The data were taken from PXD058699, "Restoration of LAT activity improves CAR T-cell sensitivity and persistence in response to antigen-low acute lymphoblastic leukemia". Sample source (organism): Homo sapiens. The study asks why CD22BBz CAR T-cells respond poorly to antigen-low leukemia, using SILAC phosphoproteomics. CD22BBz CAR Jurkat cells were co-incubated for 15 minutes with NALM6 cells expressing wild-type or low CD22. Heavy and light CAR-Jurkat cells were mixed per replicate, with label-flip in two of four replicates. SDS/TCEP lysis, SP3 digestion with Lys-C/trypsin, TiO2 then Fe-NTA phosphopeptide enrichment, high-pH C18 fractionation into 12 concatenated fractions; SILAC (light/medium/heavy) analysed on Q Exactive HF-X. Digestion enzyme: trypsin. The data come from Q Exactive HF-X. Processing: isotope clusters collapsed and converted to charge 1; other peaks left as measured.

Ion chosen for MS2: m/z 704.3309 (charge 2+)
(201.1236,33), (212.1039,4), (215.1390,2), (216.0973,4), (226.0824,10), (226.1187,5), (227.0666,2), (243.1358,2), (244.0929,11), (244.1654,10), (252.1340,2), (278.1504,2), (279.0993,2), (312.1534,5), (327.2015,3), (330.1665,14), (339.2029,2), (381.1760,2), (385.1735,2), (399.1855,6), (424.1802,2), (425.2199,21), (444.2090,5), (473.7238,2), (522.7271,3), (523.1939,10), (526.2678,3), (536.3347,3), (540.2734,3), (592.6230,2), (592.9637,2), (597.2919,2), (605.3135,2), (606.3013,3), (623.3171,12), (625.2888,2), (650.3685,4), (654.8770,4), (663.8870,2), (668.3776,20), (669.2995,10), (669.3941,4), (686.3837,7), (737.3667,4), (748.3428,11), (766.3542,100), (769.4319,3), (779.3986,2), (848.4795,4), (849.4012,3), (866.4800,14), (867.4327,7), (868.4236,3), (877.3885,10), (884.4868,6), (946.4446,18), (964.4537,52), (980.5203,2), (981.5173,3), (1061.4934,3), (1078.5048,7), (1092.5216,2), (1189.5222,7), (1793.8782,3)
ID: SLENPTPPFT(+79.97)PK
Posterior probability: 99%
Precursor error: -0.7 ppm; Share of listed intensity explained: 71%; Backbone bonds with an ion: 6 of 11; Protein match: Rho guanine nucleotide exchange factor 11 (ARHGEF11, O15085); Residues: 663-674; Order not shown by the fragments: S1-L2, P5-T6, P8-T10, P11-K12
Marked peaks:
201.12	b(2)
212.10	int. NP
215.14	int. LE-CO
216.10	int. EN-CO
226.08	int. EN-H2O
243.14	int. LE
244.09	int. EN
244.17	y(2)
312.15	b(3)-H2O
327.20	y(3)-H3PO4
330.17	b(3)
444.21	b(4)
473.72	y(8)-H2O++
523.19	int. PPFT(+79.97)
625.29	b(6)-NH3
668.38	y(6)-H3PO4
669.30	y(5)
748.34	y(6)-H2O
766.35	y(6)
769.43	y(7)-H3PO4
866.48	y(8)-H3PO4
946.44	y(8)-H2O
964.45	y(8)
980.52	y(9)-H3PO4
981.52	y(9)-H3PO4 isotope
1078.50	y(9)
1189.52	y(10)-H2O